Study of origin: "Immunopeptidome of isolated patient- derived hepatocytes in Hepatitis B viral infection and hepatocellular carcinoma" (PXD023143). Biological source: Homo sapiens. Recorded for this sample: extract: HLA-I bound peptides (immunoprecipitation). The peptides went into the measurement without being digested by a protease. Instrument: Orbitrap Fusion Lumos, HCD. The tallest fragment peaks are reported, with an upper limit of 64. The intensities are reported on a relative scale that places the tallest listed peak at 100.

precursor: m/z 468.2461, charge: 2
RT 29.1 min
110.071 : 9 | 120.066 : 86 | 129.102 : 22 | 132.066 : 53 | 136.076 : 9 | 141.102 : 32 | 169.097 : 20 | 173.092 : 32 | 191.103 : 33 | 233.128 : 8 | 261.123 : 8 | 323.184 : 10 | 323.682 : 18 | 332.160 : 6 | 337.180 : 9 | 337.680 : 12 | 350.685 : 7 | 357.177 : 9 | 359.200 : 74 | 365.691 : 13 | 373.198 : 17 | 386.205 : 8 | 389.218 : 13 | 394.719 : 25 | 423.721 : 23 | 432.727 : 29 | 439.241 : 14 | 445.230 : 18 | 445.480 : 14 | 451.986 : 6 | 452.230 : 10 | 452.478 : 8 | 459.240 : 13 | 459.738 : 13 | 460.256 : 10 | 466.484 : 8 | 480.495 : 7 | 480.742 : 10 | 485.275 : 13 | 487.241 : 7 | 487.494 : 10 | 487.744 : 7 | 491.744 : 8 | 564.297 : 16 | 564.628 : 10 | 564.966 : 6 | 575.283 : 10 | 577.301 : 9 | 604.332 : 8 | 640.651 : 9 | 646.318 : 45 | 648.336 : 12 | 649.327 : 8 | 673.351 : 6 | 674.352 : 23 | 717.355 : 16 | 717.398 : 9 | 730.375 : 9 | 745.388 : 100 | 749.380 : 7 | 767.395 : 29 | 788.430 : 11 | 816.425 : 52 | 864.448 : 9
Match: APYKGEVAT - firm
Theoretical neutral mass: 934.4760 Da; Share of listed intensity explained: 57%; Cleavages seen: 7 of 8; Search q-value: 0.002; Protein: Dihydropyrimidinase (DPYS, Q14117); Location: 491-499; Observed mass: 934.478 Da; Order taken from the database: G5-E6
Peak assignments:
b7	745.388
y1	120.066
b8	816.425
b6	646.318
y2	191.103
y2-H2O	173.092
a2	141.102
y8^2	432.727
y7	767.395
internal PYKGEV	674.352
y8-H2O^2	423.721
b2	169.097
b7^2	373.198
parent-H2O^2 isotope	459.738
internal PYK	389.218
parent-H2O^2	459.240
a8	788.430
b4	460.256
internal PYKGE	575.283
a7	717.398
y8	864.448
Imm-Y	136.076
internal GEVA	357.177
internal PY-CO	233.128
y6	604.332
internal PY	261.123
y7-H2O	749.380
b3	332.160